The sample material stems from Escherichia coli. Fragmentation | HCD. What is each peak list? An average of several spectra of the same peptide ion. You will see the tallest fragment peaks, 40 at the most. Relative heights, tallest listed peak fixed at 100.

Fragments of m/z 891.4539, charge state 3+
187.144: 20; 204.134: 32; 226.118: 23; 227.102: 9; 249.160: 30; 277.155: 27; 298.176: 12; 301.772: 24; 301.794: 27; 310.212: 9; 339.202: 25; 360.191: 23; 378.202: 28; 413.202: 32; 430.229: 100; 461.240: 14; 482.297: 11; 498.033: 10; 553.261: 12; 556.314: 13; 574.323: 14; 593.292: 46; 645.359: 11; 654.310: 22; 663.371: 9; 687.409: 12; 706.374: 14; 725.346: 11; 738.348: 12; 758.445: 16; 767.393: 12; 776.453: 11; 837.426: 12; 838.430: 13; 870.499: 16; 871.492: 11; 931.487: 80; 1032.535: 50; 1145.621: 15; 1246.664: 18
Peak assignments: {"430.23": "y4", "931.49": "y8", "1032.54": "y9", "593.29": "y5", "204.13": "y2", "413.20": "y4-NH3", "249.16": "a2", "378.20": "b3", "277.16": "b2", "339.20": "int. PQI", "226.12": "int. PQ", "360.19": "b3-H2O", "1246.66": "y11", "758.45": "b7-H2O", "1145.62": "y10", "706.37": "y6", "574.32": "b5-H2O", "687.41": "b6-H2O", "776.45": "b7", "227.10": "int. PE"}
Sequence: IYTLTLAPS(+79.97)LDSATITPQIYPEGK
Posterior probability: 35%
Could also be: IYTLTLAPSLDS(+79.97)ATITPQIYPEGK 30%; IYTLT(+79.97)LAPSLDSATITPQIYPEGK 20%; IYT(+79.97)LTLAPSLDSATITPQIYPEGK 5%
Protein: ATP-dependent 6-phosphofructokinase isozyme 2 (pfkB, P06999)
Position in protein: 4-27
Protein's organism: Escherichia coli